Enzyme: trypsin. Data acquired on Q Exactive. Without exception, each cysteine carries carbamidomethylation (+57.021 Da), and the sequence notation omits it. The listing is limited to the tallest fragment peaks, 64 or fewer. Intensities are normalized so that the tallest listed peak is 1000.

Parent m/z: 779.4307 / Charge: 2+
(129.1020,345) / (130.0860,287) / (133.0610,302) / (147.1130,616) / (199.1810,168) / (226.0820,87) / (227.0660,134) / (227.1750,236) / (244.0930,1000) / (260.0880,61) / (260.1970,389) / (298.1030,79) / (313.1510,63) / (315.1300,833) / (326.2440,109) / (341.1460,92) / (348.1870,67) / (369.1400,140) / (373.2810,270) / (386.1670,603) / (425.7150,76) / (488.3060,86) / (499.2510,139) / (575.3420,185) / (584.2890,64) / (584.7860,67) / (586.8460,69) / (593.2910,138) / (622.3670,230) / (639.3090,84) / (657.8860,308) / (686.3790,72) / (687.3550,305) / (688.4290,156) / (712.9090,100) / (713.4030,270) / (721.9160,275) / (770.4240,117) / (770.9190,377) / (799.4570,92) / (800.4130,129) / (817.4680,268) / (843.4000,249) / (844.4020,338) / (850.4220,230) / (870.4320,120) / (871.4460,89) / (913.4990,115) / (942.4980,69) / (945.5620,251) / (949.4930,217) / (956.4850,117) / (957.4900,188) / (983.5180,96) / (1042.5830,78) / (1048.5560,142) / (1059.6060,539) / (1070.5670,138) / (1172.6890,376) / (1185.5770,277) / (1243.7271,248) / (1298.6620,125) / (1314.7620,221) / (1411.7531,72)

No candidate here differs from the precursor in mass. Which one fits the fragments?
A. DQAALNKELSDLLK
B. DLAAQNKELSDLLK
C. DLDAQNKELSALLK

DQAALNKELSDLLK (A). b and y ions matched to peaks: 26 for A, 18 for B and 8 for C.

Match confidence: 0.99
Peak identities: 147.1130 -> y1, 260.1970 -> y2, 373.2810 -> y3, 488.3060 -> y4, 575.3420 -> y5, 688.4290 -> y6, 817.4680 -> y7, 945.5620 -> y8, 1059.6060 -> y9, 1172.6890 -> y10, 586.8460 -> y10^2, 1243.7271 -> y11, 622.3670 -> y11^2, 1314.7620 -> y12, 657.8860 -> y12^2, 721.9160 -> y13^2, 244.0930 -> b2, 315.1300 -> b3, 386.1670 -> b4, 499.2510 -> b5, 870.4320 -> b8, 983.5180 -> b9, 1185.5770 -> b11, 593.2910 -> b11^2, 1298.6620 -> b12, 1411.7531 -> b13, 129.1020 -> y1-18, 130.0860 -> y1-17, 799.4570 -> y7-18, 1042.5830 -> y9-17, 712.9090 -> y13-18^2, 713.4030 -> y13-17^2, 226.0820 -> b2-18, 227.0660 -> b2-17, 298.1030 -> b3-17, 369.1400 -> b4-17, 584.2890 -> b11-18^2, 770.4240 -> precursor-18^2, 770.9190 -> precursor-17^2, 199.1810 -> int. LL-28, 227.1750 -> int. LL, 584.7860 -> b11-18^2 M+1